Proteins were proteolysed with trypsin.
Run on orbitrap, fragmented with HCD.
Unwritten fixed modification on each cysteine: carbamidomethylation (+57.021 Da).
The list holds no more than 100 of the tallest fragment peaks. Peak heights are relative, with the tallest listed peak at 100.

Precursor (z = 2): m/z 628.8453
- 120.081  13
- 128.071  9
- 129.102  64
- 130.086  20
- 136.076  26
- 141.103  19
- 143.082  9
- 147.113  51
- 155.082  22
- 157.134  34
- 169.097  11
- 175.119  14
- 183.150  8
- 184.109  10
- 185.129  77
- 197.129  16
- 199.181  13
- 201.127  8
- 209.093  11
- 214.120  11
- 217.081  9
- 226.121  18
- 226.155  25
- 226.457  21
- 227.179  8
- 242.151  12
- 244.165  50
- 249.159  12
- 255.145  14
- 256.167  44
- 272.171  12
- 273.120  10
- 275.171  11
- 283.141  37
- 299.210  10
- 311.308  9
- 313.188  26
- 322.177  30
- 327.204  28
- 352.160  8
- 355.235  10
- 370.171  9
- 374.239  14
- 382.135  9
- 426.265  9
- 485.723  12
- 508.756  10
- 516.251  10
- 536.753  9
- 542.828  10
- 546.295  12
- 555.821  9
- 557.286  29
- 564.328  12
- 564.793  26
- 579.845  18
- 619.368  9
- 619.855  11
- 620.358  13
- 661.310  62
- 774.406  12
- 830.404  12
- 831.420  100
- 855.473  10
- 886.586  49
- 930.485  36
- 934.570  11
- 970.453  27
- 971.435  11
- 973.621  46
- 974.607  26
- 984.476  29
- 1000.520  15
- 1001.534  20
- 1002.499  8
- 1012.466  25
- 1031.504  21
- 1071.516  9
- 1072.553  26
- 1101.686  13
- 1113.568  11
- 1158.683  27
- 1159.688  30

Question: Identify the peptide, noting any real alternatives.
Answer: IAAAVGIN(deam)GDVGAK
How sure: 99%
Alternatives: n/a

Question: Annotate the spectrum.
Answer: y1-18 (129.10); y1-17 (130.09); y1 (147.11); a2 (157.13); b2 (185.13); y2-17 (201.13); int(AAA) (214.12); int(AAV) (242.15); b3 (256.17); y3 (275.17); a4 (299.21); int(AAAV) (313.19); b4 (327.20); y4 (374.24); b5 (426.27); y6 (546.30); y7 (661.31); y8 (774.41); y9 (831.42); y10 (930.49); y11 (1001.53); y12 (1072.55)

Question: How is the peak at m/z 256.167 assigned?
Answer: The signal at m/z 256.167 is annotated b3: the first 3 residues (IAA), charge 1+.

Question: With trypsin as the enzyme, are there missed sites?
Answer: No missed sites.